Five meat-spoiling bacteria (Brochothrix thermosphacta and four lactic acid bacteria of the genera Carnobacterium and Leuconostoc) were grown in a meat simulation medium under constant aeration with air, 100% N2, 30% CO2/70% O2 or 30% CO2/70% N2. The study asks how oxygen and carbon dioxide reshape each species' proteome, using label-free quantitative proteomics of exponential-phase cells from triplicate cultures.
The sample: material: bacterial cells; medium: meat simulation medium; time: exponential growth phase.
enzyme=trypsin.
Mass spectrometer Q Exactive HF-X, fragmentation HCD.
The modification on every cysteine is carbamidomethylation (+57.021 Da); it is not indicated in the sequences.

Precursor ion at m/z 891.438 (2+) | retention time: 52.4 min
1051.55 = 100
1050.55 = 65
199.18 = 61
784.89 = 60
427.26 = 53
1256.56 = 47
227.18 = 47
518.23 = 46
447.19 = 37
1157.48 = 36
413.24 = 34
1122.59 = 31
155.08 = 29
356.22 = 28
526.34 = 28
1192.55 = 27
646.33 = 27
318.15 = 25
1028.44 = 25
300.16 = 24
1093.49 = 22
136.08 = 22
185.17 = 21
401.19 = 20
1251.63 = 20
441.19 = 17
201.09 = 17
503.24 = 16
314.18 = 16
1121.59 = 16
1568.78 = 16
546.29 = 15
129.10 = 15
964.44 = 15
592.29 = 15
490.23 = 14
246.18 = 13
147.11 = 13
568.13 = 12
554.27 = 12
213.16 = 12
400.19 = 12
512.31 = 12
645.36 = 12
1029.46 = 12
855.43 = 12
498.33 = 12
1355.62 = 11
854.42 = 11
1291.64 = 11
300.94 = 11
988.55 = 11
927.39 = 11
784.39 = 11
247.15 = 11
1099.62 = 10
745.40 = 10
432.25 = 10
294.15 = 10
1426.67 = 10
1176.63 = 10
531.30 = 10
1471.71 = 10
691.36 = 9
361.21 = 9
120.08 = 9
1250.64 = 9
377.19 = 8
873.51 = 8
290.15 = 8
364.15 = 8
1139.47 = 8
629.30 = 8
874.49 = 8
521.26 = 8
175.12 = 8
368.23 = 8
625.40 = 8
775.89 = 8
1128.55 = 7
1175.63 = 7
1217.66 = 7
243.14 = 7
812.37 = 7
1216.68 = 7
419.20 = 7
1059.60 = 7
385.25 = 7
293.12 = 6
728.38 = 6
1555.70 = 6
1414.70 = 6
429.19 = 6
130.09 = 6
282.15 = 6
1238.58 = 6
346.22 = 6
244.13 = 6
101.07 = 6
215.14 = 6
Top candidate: LIEAVVETDEELM(+15.99)M(+15.99)K (strong, 90%)
Mods: oxidation on M13 and oxidation on M14 | Chemical formula: C75H128N16O29S2 | Bonds covered: 12 of 14 | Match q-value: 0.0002 | Neutral mass: 1780.861 Da | Residues the ladder does not order: none
Ion assignments: [(129.10, "y1-H2O"), (130.09, "y1-NH3"), (147.11, "y1"), (199.18, "a2"), (227.18, "b2"), (282.15, "internal EAV-H2O"), (294.15, "y2"), (300.16, "internal EAV"), (314.18, "internal IEA"), (356.22, "b3"), (413.24, "internal IEAV"), (427.26, "b4"), (441.19, "y3"), (498.33, "a5"), (526.34, "b5"), (554.27, "y4"), (625.40, "b6"), (812.37, "y6"), (927.39, "y7"), (964.44, "y8-CH4SO"), (1028.44, "y8"), (1093.49, "y9-CH4SO"), (1139.47, "y9-H2O"), (1157.48, "y9"), (1192.55, "y10-CH4SO"), (1256.56, "y10"), (1355.62, "y11"), (1426.67, "y12"), (1555.70, "y13")]